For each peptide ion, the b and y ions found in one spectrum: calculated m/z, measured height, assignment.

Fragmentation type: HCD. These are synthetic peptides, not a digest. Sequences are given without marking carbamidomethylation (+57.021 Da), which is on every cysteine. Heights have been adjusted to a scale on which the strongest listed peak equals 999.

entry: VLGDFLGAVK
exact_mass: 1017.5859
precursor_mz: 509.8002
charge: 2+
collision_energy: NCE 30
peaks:
147.113 : 38 y1
213.160 : 239 b2
246.181 : 20 y2
270.181 : 22 b3
317.218 : 22 y3
374.240 : 74 y4
385.208 : 12 b4
460.266 : 39 y9++
487.324 : 38 y5
532.277 : 8 b5
634.392 : 102 y6
749.419 : 61 y7
773.419 : 11 b8
806.441 : 999 y8
919.525 : 243 y9
//

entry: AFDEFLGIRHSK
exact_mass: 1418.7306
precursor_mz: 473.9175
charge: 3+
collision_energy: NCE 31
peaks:
147.113 : 112 y1
219.113 : 131 b2
234.145 : 68 y2
320.698 : 19 y5++
334.140 : 38 b3
349.209 : 32 y6++
371.204 : 20 y3
405.751 : 74 y7++
479.285 : 227 y8++
527.305 : 72 y4
543.806 : 270 y9++
601.320 : 999 y10++
640.389 : 40 y5
674.854 : 242 y11++
697.410 : 295 y6
810.494 : 110 y7
957.563 : 45 y8
//

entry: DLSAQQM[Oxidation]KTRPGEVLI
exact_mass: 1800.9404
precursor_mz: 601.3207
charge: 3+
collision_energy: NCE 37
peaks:
132.102 : 999 y1
229.118 : 580 b2
245.186 : 391 y2
316.150 : 272 b3
387.187 : 78 b4
515.246 : 58 b5
588.296 : 100 b10++
627.371 : 55 y6
643.305 : 80 b6
665.333 : 222 b12++
708.387 : 103 y12++
729.854 : 755 b13++
743.906 : 33 y13++
779.388 : 279 b14++
783.472 : 57 y7
787.422 : 205 y14++
884.520 : 127 y8
1012.615 : 85 y9
1159.650 : 43 y10
//